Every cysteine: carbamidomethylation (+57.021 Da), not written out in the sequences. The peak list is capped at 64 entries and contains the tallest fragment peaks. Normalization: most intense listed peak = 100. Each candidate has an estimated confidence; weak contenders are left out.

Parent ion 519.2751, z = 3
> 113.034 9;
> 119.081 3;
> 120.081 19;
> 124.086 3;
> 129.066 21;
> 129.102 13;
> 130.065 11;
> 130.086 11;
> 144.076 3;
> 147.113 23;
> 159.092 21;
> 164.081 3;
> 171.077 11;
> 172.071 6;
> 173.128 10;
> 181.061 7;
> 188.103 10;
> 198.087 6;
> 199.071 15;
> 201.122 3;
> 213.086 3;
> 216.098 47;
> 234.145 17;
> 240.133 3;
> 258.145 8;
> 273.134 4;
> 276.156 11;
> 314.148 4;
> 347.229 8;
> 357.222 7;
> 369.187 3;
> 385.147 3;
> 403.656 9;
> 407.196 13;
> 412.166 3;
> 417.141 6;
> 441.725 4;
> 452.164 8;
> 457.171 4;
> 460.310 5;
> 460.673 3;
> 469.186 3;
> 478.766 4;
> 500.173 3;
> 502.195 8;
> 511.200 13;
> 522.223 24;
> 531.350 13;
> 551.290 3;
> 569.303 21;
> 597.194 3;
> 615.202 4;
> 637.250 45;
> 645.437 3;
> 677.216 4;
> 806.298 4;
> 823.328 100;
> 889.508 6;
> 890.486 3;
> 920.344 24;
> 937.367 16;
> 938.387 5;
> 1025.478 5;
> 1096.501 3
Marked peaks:
y1+ +K: 147.11
y2+ +S: 234.15
y3+ +I: 347.23
y4+ +L: 460.31
y5+ +A: 531.35
b2+ +SL: 201.12
b3+ +R: 357.22
b5+ +PD: 569.30
b9+: 1025.48
b10+ +A: 1096.50
y1-H2O+: 129.10
y1-NH3+: 130.09
b5-H2O+: 551.29
a2+: 173.13
int RPD: 369.19
int DPN[Ammonia-loss]F: 457.17
imm. F: 120.08
Shortlist: {"SLRPDPN[Ammonia-loss]FDALISK": "likely, 70%"}

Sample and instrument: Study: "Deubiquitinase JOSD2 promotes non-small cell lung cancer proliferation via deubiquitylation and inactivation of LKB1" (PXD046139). Sample from Homo sapiens. Recorded for this sample: material: cell lysate affinity pull-down. Enzyme used for proteolysis: trypsin. Instrument = Q Exactive Plus; fragmentation = HCD.